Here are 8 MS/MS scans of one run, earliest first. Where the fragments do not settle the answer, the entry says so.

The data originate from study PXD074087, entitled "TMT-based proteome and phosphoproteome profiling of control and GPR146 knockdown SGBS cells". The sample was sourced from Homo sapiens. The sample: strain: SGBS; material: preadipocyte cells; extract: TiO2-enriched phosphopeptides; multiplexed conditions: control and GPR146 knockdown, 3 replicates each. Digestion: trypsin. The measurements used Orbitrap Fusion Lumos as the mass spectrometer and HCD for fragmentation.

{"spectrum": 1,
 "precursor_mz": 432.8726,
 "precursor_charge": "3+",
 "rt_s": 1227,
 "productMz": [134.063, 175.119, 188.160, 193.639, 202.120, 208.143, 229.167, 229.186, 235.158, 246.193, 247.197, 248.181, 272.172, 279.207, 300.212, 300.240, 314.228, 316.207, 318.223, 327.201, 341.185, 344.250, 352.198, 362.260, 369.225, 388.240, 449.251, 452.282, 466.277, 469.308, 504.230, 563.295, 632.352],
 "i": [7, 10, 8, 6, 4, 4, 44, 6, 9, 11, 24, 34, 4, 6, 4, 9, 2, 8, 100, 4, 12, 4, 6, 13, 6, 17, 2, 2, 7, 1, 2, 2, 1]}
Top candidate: [TMT6plex]-RT[Phospho]PS[Phospho]PPPR 90%
Theoretical neutral mass: 1295.5991 Da | Share of listed intensity explained: 14% | Bond coverage: 5 of 7 | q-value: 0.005 | Taxon: Homo sapiens
Peak labels: 175.12 y1, 235.16 b2-H3PO4^2, 466.28 y4, 193.64 b1^2, 369.23 y3, 352.20 y3-NH3, 272.17 y2, 449.25 y4-NH3, 632.35 y6-H3PO4, 469.31 b2-H3PO4

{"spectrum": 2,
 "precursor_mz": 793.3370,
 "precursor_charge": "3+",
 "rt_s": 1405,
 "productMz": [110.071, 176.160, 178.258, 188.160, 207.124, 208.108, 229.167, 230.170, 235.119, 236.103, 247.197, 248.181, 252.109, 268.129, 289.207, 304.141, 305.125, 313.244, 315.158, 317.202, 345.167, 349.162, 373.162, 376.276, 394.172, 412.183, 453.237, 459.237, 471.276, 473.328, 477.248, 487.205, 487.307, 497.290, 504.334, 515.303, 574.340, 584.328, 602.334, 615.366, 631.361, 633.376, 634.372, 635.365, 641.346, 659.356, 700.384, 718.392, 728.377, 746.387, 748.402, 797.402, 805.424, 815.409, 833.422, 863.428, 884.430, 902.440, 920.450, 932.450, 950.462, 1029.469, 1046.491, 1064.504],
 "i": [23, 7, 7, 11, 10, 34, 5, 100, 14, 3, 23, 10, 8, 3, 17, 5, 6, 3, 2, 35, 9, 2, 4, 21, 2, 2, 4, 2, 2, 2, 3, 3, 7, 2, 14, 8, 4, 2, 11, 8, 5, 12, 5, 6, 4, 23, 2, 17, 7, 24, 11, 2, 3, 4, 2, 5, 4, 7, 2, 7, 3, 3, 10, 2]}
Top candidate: [TMT6plex]-SPTSGSSS[Phospho]PHNS[Phospho]DDEQK[TMT6plex] 95%
Theoretical neutral mass: 2376.9878 Da | Share of listed intensity explained: 70% | Bond coverage: 11 of 16 | Taxon: Homo sapiens
Peak labels: 230.17 tag ion, 317.20 b1, 746.39 b6, 659.36 b5, 110.07 Imm-H, 376.28 y1, 718.39 a6, 289.21 a1, 504.33 y2, 235.12 internal PH, 633.38 y3, 602.33 b4, 748.40 y4, 207.12 internal PH-CO, 1046.49 y7-H3PO4, 615.37 y3-H2O, 252.11 internal HN, 515.30 b3, 902.44 b8-H3PO4, 932.45 y6-H3PO4, 487.31 a3, 728.38 b6-H2O, 863.43 y5, 631.36 a5, 815.41 b7-H2O, 574.34 a4, 641.35 b5-H2O, 805.42 a7, 584.33 b4-H2O, 349.16 internal PHN, 497.29 b3-H2O, 833.42 b7

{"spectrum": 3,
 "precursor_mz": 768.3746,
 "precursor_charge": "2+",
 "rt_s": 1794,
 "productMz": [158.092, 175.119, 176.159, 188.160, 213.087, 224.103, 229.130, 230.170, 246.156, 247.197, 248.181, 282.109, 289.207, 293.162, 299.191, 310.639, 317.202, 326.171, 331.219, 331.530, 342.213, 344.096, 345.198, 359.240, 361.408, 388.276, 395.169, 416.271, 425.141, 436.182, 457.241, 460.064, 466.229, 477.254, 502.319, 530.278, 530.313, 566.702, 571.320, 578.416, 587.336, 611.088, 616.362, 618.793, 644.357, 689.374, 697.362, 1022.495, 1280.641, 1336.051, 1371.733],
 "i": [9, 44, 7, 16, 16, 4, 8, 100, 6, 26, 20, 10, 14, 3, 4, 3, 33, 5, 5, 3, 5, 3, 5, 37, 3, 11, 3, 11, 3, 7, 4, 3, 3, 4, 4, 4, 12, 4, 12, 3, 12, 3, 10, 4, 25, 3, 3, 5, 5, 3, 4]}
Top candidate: [TMT6plex]-SVNGGPGS[Phospho]PDLAR 99%
Theoretical neutral mass: 1534.7344 Da | Share of listed intensity explained: 70% | Bond coverage: 9 of 12 | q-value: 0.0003 | Taxon: Homo sapiens
Peak labels: 230.17 tag ion, 175.12 y1, 359.24 y3, 317.20 b1, 644.36 b5, 213.09 internal PD, 289.21 a1, 571.32 y5, 587.34 b4, 530.31 b3, 416.27 b2, 388.28 a2, 616.36 a5, 158.09 y1-NH3, 229.13 y2-NH3, 246.16 y2, 326.17 internal PDL, 342.21 y3-NH3, 1022.50 y11-H3PO4, 457.24 y4-NH3, 502.32 a3, 697.36 y7-H3PO4

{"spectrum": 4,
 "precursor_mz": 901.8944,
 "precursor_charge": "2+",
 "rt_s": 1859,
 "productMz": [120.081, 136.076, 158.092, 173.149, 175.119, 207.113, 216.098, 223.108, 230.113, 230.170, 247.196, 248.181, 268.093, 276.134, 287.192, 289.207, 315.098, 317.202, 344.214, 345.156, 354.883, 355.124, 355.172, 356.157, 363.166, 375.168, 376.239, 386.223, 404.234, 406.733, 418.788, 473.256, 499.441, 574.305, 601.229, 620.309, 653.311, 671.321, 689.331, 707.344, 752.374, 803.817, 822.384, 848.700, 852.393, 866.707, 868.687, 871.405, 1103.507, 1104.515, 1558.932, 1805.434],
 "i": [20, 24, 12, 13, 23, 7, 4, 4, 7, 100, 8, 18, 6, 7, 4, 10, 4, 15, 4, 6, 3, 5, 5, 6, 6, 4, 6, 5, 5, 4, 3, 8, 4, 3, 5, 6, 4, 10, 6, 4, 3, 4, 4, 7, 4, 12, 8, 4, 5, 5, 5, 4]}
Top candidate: [TMT6plex]-SSSESYT[Phospho]QSFQSR 45% or [TMT6plex]-SSSESYTQSFQS[Phospho]R 15% or [TMT6plex]-SSSES[Phospho]YTQSFQSR 15% or [TMT6plex]-SSS[Phospho]ESYTQSFQSR 10%
Positional isomers that this scan does not fully resolve.
Taxon: Homo sapiens
Peak labels, taking the likeliest candidate: 230.17 tag ion, 136.08 Imm-Y, 175.12 y1, 120.08 Imm-F, 317.20 b1, 158.09 y1-NH3, 289.21 a1, 473.26 b3-H2O, 689.33 b5-H2O, 620.31 b4, 363.17 internal QSF, 376.24 a2, 345.16 internal QSF-H2O, 386.22 b2-H2O, 404.23 b2, 707.34 b5, 852.39 b6-H2O, 752.37 y6

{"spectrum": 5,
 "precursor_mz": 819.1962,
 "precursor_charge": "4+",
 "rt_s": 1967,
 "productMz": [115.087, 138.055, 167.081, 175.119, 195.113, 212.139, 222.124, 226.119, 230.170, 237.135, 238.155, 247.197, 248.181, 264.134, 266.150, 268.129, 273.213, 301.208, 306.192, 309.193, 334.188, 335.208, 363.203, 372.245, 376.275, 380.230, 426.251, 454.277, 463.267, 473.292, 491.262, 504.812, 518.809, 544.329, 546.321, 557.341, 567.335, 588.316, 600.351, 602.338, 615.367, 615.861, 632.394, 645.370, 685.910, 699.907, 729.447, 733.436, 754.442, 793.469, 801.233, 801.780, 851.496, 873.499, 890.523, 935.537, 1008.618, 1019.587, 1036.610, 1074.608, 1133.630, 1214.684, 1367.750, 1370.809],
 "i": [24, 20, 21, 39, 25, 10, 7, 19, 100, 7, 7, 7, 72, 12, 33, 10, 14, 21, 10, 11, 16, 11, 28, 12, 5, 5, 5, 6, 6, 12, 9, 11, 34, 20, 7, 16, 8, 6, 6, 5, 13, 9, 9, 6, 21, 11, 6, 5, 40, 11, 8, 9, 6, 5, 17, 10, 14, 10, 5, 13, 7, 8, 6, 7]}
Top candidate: [TMT6plex]-AATAARPPAPPPAPQPPS[Phospho]PTPSPPRPTLAR 80% or [TMT6plex]-AATAARPPAPPPAPQPPSPT[Phospho]PSPPRPTLAR 5%
Positional isomers that this scan does not fully resolve.
Taxon: Homo sapiens
Peak labels, taking the likeliest candidate: 230.17 tag ion, 754.44 b6-NH3, 175.12 y1, 518.81 b9^2, 266.15 internal PPA, 363.20 internal PPAP, 301.21 b1, 544.33 b4, 890.52 y8-NH3, 557.34 y5, 273.21 a1, 1008.62 a9, 615.37 b5, 1074.61 y10-NH3, 473.29 b3, 372.25 b2, 699.91 b13^2, 793.47 y7-NH3, 1019.59 b9-NH3, 491.26 internal PPAPQ, 615.86 b11^2, 567.34 b10^2, 546.32 y10^2, 588.32 internal PPPAPQ, 454.28 y8^2, 645.37 y12^2, 851.50 b7-NH3, 426.25 b7-NH3^2, 1036.61 b9

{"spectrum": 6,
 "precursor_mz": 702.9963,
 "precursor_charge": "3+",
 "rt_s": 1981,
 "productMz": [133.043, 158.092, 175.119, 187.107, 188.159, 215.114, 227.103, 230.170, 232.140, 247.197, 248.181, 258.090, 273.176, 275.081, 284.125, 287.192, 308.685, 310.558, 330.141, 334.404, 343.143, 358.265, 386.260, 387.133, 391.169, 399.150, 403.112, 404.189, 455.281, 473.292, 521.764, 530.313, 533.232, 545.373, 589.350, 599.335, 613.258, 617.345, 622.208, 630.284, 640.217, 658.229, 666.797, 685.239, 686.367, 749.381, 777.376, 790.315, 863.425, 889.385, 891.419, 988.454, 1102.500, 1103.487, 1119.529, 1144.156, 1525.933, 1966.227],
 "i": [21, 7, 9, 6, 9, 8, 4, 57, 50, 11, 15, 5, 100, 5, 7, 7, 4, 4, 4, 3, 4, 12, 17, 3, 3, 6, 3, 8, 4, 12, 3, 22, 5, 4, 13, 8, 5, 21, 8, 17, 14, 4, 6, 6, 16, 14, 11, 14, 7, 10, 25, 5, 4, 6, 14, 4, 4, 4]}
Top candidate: [TMT6plex]-GVSGSC[Carbamidomethyl]NIDVVC[Carbamidomethyl]PEGDGR 99%
Theoretical neutral mass: 2105.9673 Da | Share of listed intensity explained: 66% | Bond coverage: 16 of 17 | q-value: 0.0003 | Taxon: Achromobacter lyticus
Peak labels: 230.17 tag ion, 232.14 y2, 891.42 b7, 530.31 b4, 617.35 b5, 133.04 Imm-C(cam), 386.26 b2, 630.28 y6, 1119.53 b9, 790.32 y7, 749.38 a6, 589.35 a5, 473.29 b3, 358.27 a2, 777.38 b6, 889.39 y8, 175.12 y1, 599.34 b5-H2O, 215.11 y2-NH3, 404.19 y4, 863.43 a7, 158.09 y1-NH3, 287.19 b1, 284.13 internal PEG, 399.15 internal PEGD, 187.11 internal VS, 1103.49 y10, 613.26 y6-NH3, 258.09 internal C[Carbamidomethyl]P, 275.08 internal C[Carbamidomethyl]N, 988.45 y9, 533.23 y5, 227.10 internal PE, 455.28 b3-H2O, 330.14 y3-NH3, 1102.50 b9-NH3, 387.13 internal C[Carbamidomethyl]PE

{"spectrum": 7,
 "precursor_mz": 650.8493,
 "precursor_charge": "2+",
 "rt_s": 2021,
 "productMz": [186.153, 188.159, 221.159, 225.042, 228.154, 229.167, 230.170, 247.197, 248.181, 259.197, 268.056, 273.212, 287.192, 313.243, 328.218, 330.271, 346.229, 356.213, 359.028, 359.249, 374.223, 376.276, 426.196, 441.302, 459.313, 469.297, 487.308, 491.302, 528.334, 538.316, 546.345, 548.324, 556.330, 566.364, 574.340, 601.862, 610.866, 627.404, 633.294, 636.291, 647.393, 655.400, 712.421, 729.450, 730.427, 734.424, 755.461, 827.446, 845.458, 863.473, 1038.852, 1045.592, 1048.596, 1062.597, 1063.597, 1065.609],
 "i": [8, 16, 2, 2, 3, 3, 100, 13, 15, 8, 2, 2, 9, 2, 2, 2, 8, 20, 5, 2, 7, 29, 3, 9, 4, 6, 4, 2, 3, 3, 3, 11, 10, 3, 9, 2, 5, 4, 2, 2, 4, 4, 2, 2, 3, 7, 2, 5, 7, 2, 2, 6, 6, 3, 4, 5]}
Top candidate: [TMT6plex]-GS[Phospho]LSVGDK[TMT6plex] 75% or [TMT6plex]-GSLS[Phospho]VGDK[TMT6plex] 25%
Positional isomers that this scan does not fully resolve.
Taxon: Homo sapiens
Peak labels, taking the likeliest candidate: 230.17 tag ion, 376.28 y1, 356.21 b2-H3PO4, 548.32 y3, 556.33 b4-H3PO4, 287.19 b1, 259.20 a1, 734.42 y5, 469.30 b3-H3PO4, 827.45 b7-H3PO4, 647.39 y4, 655.40 b5-H3PO4, 426.20 a2, 601.86 parent-H3PO4^2, 712.42 b6-H3PO4, 491.30 y2, 359.25 y1-NH3, 636.29 b4-H2O

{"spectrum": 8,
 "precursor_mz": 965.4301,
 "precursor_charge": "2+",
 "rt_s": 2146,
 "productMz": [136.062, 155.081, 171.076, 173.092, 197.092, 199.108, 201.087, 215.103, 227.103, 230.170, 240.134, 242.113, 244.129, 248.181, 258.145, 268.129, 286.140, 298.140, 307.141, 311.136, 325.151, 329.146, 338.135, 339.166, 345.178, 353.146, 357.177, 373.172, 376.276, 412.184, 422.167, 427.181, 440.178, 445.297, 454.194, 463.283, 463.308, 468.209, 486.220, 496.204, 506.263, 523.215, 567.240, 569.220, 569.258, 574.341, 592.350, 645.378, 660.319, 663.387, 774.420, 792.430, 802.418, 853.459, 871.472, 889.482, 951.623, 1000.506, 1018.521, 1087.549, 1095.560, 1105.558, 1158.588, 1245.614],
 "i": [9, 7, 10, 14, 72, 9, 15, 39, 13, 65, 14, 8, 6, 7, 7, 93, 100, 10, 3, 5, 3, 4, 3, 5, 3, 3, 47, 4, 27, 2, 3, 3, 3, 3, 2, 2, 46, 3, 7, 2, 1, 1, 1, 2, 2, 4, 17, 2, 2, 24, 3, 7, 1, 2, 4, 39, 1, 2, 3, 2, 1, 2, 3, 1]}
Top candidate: [Acetyl]-ATAAETS[Phospho]ASEPEAESK[TMT6plex] 55% or [Acetyl]-ATAAETSAS[Phospho]EPEAESK[TMT6plex] 25% or [Acetyl]-ATAAET[Phospho]SASEPEAESK[TMT6plex] 15%
Positional isomers that this scan does not fully resolve.
Taxon: Homo sapiens
Peak labels, taking the likeliest candidate: 286.14 b3, 268.13 b3-H2O, 197.09 b2-H2O, 230.17 tag ion, 357.18 b4, 463.31 y2, 889.48 y6, 215.10 b2, 376.28 y1, 663.39 y4, 592.35 y3, 201.09 internal AE, 173.09 internal TA, 227.10 internal EP, 298.14 internal PEA, 199.11 internal EP-CO, 486.22 b5, 155.08 internal TA-H2O, 792.43 y5, 258.15 a3, 244.13 internal TAA, 339.17 b4-H2O, 871.47 y6-H2O, 574.34 y3-H2O, 373.17 internal TAAE, 1018.52 y7, 427.18 internal EPEA, 468.21 b5-H2O, 445.30 y2-H2O, 774.42 y5-H2O, 1158.59 y9-H2O, 645.38 y4-H2O, 1087.55 y8-H2O, 1105.56 y8, 569.26 b6-H2O, 1000.51 y7-H2O, 1245.61 y10-H3PO4